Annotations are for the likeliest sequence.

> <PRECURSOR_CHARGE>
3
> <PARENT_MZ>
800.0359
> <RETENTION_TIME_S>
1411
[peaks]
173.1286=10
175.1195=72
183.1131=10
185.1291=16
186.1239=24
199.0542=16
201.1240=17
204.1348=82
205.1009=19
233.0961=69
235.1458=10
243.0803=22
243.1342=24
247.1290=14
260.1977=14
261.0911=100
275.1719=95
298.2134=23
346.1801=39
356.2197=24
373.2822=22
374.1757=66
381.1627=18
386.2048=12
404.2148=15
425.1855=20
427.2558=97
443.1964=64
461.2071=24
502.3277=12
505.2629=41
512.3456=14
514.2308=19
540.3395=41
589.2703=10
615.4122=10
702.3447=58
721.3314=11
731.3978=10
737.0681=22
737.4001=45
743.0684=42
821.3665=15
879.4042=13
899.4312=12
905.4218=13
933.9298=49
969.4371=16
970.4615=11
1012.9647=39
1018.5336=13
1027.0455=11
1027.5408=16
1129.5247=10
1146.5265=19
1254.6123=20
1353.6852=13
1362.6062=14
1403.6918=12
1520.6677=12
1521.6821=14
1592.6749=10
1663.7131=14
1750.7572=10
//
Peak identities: 204.1348 y2 +GK, 275.1719 y3 +A, 404.2148 y4 +E, 505.2629 y5 +T, 821.3665 y8 +SND, 1146.5265 y11 +PVE, 1403.6918 y13 +TR, 702.3447 y13++, 905.4218 y17++, 933.9298 y18++ +G, 1012.9647 y20++ +SA, 261.0911 b2 +(fo)-TM, 374.1757 b3 +I, 461.2071 b4 +S, 589.2703 b6 +AG, 186.1239 y2-H2O, 386.2048 y4-H2O, 243.0803 b2-H2O, 443.1964 b4-H2O, 514.2308 b5-H2O, 233.0961 a2, 346.1801 a3, 173.1286 int(IS-CO), 183.1131 int(IS-H2O), 201.1240 int(IS)
Ranked matches:
#1 (fo)-TMISAGGYADTRPVESNDTEAGK | 0.90
Calculated monoisotopic mass: 2397.0754 Da
Precursor mass error: +4.3 ppm
Cleavages seen: 12 of 22
Species: Nitrospira moscoviensis
Residues whose order the peaks leave open: T1-M2, G7-D10, T11-R12, P13-E15, S16-D18, G22-K23

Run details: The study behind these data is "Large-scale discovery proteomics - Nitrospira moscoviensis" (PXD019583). This one is from Nitrospira moscoviensis. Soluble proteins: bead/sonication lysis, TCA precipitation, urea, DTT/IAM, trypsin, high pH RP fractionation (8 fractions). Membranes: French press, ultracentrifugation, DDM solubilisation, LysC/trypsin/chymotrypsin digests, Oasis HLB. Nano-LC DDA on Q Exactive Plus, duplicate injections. Recorded for this sample: strain: M-1; genome: NZ_CP011801.1; material: cells; medium: NOB mineral salts medium with nitrite; setting: membrane bioreactor, steady state; extract: membrane protein fraction (DDM solubilised). Enzymatic digestion was performed using trypsin.